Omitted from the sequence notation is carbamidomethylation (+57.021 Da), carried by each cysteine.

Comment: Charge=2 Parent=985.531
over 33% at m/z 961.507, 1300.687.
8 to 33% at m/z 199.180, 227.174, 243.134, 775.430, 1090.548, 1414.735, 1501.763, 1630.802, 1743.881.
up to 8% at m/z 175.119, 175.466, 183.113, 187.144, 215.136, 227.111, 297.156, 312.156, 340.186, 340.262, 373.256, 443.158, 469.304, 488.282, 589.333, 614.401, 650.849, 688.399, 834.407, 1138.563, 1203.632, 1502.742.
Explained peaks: {"175.119": "y1+", "199.180": "a2+", "227.174": "b2+", "243.134": "int. LE", "340.186": "int. PLE", "340.262": "b3+", "373.256": "y3+", "469.304": "b4+", "488.282": "y4+", "589.333": "y5+", "650.849": "y11++", "688.399": "y6+", "775.430": "y7+", "961.507": "y8+", "1090.548": "y9+", "1203.632": "y10+", "1300.687": "y11+", "1414.735": "y12+", "1501.763": "y13+", "1630.802": "y14+", "1743.881": "y15+"}
Proposed sequence: LILESNPLEWSVTDVVR
P(correct): 0.99
Modifications: none | Chemical formula: C89H144N22O28 | Intensity explained: 88% | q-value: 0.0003 | Protein's organism: Mus musculus

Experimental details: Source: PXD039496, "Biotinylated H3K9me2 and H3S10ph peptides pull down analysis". Sample: Mus musculus. The sample: strain: EGFP-SSC cell line; material: spermatogonial stem cell lysate; treatment: H3S10ph peptide bait; time: 48 h differentiation co-culture; extract: biotin-streptavidin peptide pull-down, on-bead digest. Peptides were produced with trypsin as the protease. Instrument: Orbitrap Fusion Lumos. Peaks come from MaxQuant's processed lists, in which most multiply charged fragments are given as 1+.